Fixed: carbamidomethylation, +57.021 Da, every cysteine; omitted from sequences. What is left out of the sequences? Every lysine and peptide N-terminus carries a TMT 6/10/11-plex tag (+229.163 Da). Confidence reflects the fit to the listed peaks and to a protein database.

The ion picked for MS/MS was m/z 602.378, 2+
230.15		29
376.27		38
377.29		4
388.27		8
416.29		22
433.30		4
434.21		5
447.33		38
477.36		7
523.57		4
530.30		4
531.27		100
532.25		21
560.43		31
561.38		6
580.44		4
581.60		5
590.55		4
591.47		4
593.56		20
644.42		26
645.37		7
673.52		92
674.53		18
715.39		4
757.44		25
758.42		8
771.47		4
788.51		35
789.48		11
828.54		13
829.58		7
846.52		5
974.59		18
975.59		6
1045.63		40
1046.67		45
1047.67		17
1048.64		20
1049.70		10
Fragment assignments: y1 = 376.27, y3 = 560.43, y4 = 673.52, b2 = 434.21, b3 = 531.27, b4 = 644.42, b6 = 828.54, b2-18 = 416.29, p-18^2 = 593.56, b3 13C = 532.25, y3 13C = 561.38, b4 13C = 645.37, y4 13C = 674.53, b6 13C = 829.58
Leading candidate: FGPLPSK (0.95)
Mods: only the fixed ones
Chemical formula: C52[13C]8H96N10[15N]2O13
Calculated monoisotopic mass: 1202.7429 Da
Share of listed intensity explained: 53%
Bonds covered: 4 of 6
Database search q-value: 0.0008
Protein's organism: Homo sapiens
Measured neutral mass: 1202.741 Da

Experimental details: Organism(s): Homo sapiens. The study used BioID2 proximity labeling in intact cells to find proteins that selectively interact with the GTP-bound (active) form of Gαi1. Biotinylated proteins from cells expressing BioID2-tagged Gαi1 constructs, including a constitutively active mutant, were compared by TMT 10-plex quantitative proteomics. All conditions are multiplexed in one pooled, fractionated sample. enzyme=trypsin. The mass spectrometer used was Orbitrap Fusion, with CID as the fragmentation method. Fragment m/z values are accurate only to about 0.5.